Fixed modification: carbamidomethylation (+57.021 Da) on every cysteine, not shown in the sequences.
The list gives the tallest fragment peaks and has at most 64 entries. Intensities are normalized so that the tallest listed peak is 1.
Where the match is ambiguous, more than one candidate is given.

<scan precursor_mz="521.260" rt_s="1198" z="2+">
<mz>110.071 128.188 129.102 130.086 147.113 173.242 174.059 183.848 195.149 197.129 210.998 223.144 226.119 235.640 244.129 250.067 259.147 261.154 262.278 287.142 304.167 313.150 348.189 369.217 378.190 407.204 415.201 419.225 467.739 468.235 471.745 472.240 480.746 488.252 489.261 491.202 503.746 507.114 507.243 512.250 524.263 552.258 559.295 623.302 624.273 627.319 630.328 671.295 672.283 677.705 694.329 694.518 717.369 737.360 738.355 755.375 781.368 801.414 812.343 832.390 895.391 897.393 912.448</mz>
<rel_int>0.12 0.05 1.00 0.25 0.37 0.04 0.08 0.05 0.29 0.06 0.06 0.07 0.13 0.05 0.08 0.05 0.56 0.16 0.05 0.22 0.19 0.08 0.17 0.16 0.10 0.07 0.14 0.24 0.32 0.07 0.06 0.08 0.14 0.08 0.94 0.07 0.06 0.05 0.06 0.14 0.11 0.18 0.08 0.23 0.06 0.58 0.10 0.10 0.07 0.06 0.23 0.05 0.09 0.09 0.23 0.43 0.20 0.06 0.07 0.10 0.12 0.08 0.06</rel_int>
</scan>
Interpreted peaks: imm(H) = 110.07 | y1-H2O = 129.10 | y1-NH3 = 130.09 | y1 = 147.11 | b1 = 174.06 | y2-NH3 = 244.13 | a2 = 259.15 | y2 = 261.15 | b2 = 287.14 | y3 = 348.19 | y7²⁺ = 378.19 | b3 = 415.20 | y4 = 419.23 | prec-H2O²⁺ = 512.25 | a4 = 524.26 | b4 = 552.26 | b5 = 623.30 | y6 = 627.32 | b6 = 694.33 | y7-H2O = 737.36 | y7-NH3 = 738.36 | y7 = 755.38 | b7 = 781.37 | b8 = 895.39
Matches:
1) (ac)-MLQHAASNK, 99%
Chemical formula: C43H72N14O14S
Share of listed intensity explained: 58%
From protein: Ras GTPase-activating-like protein IQGAP1 (IQGAP1, P46940)
Residues: 1231-1239
Species: Homo sapiens
Precursor neutral mass: 1040.505 Da
Order not shown by the fragments: none

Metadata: This sample is of Homo sapiens origin. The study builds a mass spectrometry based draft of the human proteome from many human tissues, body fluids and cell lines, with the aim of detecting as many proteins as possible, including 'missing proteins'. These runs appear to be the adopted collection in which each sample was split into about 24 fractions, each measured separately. Proteins were proteolysed with trypsin. Fragmentation used: HCD.